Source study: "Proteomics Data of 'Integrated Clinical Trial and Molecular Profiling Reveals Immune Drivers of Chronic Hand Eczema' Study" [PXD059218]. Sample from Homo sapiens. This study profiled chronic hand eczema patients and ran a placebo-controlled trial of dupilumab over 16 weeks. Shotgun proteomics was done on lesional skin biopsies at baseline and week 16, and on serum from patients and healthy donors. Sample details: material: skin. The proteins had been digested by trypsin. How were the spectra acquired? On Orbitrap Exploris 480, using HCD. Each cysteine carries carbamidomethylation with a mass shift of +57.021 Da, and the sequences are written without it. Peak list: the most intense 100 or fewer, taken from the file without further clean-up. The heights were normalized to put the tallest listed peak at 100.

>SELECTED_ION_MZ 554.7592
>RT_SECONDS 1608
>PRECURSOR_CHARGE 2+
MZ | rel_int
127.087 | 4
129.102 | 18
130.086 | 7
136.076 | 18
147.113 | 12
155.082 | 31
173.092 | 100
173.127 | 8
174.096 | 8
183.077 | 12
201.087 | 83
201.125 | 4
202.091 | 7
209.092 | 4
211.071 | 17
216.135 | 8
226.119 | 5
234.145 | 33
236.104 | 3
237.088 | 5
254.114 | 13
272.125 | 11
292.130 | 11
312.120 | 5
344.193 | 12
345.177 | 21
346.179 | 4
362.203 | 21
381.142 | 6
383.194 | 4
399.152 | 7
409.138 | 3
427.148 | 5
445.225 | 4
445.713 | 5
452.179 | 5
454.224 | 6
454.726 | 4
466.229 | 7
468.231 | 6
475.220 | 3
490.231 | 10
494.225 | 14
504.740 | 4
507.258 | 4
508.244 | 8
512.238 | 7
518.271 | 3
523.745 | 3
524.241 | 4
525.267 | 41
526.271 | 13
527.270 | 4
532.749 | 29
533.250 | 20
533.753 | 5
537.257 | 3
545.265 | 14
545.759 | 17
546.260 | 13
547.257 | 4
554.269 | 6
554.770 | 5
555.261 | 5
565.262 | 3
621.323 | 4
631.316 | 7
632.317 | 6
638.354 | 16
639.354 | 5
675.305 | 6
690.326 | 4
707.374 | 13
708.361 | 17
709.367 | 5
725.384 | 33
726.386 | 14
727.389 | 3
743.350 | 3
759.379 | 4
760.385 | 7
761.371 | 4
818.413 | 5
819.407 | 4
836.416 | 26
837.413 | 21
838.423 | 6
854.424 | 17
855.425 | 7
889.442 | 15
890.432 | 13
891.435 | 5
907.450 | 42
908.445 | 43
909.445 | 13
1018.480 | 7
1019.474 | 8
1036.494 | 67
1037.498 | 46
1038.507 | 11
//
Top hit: no reliable match